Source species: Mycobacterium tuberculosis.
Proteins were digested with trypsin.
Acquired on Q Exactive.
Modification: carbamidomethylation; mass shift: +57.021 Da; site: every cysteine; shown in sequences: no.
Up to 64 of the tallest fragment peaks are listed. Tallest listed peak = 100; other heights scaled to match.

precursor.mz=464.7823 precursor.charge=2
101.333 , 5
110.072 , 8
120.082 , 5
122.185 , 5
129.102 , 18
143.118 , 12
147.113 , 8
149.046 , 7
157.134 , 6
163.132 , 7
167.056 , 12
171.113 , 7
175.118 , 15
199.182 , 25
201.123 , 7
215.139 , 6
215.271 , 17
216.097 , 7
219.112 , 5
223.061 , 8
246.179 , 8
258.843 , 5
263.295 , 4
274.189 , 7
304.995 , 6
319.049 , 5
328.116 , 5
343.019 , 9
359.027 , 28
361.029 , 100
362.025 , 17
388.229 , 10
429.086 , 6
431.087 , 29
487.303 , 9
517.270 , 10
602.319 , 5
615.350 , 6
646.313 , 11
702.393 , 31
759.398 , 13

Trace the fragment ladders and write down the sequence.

Precursor: m/z 464.7823; charge: 2+; neutral mass: 927.550 Da.

y series read C-terminus first; origin at water plus a proton (19.018):
y1 175.118: +156.100 = R
y? 388.229: +213.111 = a gap (could be G + R, or N + V, in either order)
y? 487.303: +99.074 = V
y? 615.350: +128.047 = Q
y? 702.393: +87.043 = S
Taking the last y ion from MH+ leaves 226.16 = perhaps L/I + L/I

Putting the steps together: {226.16}SQV{213.111}R. This is not a full sequence.

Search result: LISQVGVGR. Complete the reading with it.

- LI: calculated 226.168, observed 226.16
- GVG: calculated 213.111, observed 213.111
Calculated mass 927.550 Da; observed 927.550 Da.

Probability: 0.99
Labelled peaks:
175.118 y1
199.182 a2
388.229 y4
487.303 y5
615.350 y6
702.393 y7